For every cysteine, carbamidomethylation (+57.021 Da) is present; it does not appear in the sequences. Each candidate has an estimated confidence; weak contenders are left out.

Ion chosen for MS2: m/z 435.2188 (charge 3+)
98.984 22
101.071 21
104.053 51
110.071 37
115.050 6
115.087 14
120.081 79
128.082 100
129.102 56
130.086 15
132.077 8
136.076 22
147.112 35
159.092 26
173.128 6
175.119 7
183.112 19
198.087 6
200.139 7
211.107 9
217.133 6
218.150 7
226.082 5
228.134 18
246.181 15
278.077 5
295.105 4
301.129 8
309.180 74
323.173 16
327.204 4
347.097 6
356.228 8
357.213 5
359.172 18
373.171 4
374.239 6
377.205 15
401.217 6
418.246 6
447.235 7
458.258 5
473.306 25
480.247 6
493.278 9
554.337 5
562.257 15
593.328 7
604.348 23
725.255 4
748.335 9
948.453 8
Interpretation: LNQSLWDHYK
Confidence in the match: 99%
Mods: none
Precursor mass error: -0.9 ppm
Share of listed intensity explained: 32%
Cleavages seen: 6 of 9
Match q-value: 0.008
From protein: Probable chromosome-partitioning protein ParB (parB, O25758)
Precursor neutral mass: 1302.635 Da
Peak annotations: 129.102 (y1-H2O), 110.071 (immonium H), 147.112 (y1), 159.092 (immonium W), 136.076 (immonium Y), 101.071 (immonium Q), 228.134 (b2), 562.257 (y4), 130.086 (y1-NH3), 748.335 (y5), 211.107 (b2-NH3), 948.453 (y7), 447.235 (y3), 200.139 (a2)

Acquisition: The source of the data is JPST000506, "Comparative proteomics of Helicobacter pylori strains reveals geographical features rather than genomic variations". Experimental condition: organism: Helicobacter pylori. Proteins were proteolysed with trypsin.